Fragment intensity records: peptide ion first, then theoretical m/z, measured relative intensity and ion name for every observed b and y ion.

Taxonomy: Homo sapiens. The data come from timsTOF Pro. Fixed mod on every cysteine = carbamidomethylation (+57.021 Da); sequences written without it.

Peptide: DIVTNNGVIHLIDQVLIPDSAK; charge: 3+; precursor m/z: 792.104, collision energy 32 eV
229.118|617 [b2]
328.187|463 [b3]
429.234|635 [b4]
517.262|639 [y5]
543.277|400 [b5]
588.822|774 [b11^2]
630.346|995 [y6]
645.364|914 [b12^2]
656.380|437 [y12^2]
657.320|40 [b6]
702.878|454 [b13^2]
714.342|526 [b7]
724.909|468 [y13^2]
743.430|954 [y7]
766.907|414 [b14^2]
781.451|463 [y14^2]
816.441|373 [b15^2]
842.498|364 [y8]
859.496|369 [y16^2]
916.517|490 [y17^2]
926.494|185 [b9]
929.525|486 [b17^2]
970.557|153 [y9]
973.539|526 [y18^2]
1024.063|603 [y19^2]
1073.597|999 [y20^2]
1085.584|288 [y10]
1176.637|310 [b11]
1198.668|230 [y11]
1289.721|162 [b12]

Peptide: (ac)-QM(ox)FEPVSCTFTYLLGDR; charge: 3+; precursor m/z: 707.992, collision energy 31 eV
347.167|879 [y3]
460.251|211 [y4]
543.285|542 [y9^2]
573.336|465 [y5]
736.399|556 [y6]
764.877|375 [y13^2]
837.446|999 [y7]
984.515|289 [y8]
1085.563|190 [y9]

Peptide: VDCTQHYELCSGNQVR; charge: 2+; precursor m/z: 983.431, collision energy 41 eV
375.133|408 [b3]
402.246|283 [y3]
516.289|861 [y4]
573.310|421 [y5]
604.240|779 [b5]
660.342|999 [y6]
741.298|986 [b6]
820.373|138 [y7]
904.362|339 [b7]
933.457|722 [y8]
1033.404|465 [b8]
1062.500|358 [y9]
1146.488|352 [b9]
1225.563|182 [y10]
1306.519|251 [b10]
1490.681|565 [y12]

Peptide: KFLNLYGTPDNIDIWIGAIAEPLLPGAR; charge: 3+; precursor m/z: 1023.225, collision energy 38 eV
400.230|443 [y4]
503.298|427 [b4]
513.314|999 [y5]
518.811|909 [y10^2]
554.330|696 [y11^2]
723.451|326 [y7]
802.920|410 [b14^2]
852.494|522 [y8]
895.959|713 [b15^2]
923.531|415 [y9]
952.501|123 [b16^2]
1016.531|449 [b18^2]
1034.567|270 [b9]
1036.615|326 [y10]
1073.073|797 [b19^2]
1107.652|477 [y11]
1108.591|494 [b20^2]
1164.674|539 [y12]
1173.112|56 [b21^2]

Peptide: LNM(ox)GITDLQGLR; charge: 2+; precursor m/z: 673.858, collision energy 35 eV
345.224|999 [y3]
375.170|630 [b3]
586.367|774 [y5]
646.323|936 [b6]
701.394|477 [y6]
802.442|810 [y7]
915.526|198 [y8]
972.547|693 [y9]
1119.583|855 [y10]

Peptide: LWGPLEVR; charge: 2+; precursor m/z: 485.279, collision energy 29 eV
300.171|370 [b2]
516.314|204 [y4]
613.367|207 [y5]
670.388|999 [y6]
856.468|195 [y7]

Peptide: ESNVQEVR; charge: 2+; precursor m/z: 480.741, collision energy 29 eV
217.082|224 [b2]
274.187|328 [y2]
403.230|189 [y3]
531.289|928 [y4]
630.357|135 [y5]
744.400|999 [y6]
831.432|633 [y7]

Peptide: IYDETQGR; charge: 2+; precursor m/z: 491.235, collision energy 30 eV
360.199|315 [y3]
461.247|169 [y4]
590.289|22 [y5]
705.316|389 [y6]
868.380|999 [y7]

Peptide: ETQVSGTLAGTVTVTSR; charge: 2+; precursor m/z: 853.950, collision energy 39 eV
359.156|820 [b3]
458.225|641 [b4]
545.257|509 [b5]
563.315|622 [y5]
703.326|396 [b7]
816.410|443 [b8]
820.452|820 [y8]
891.489|679 [y9]
1004.573|999 [y10]
1249.675|302 [y13]
1348.743|698 [y14]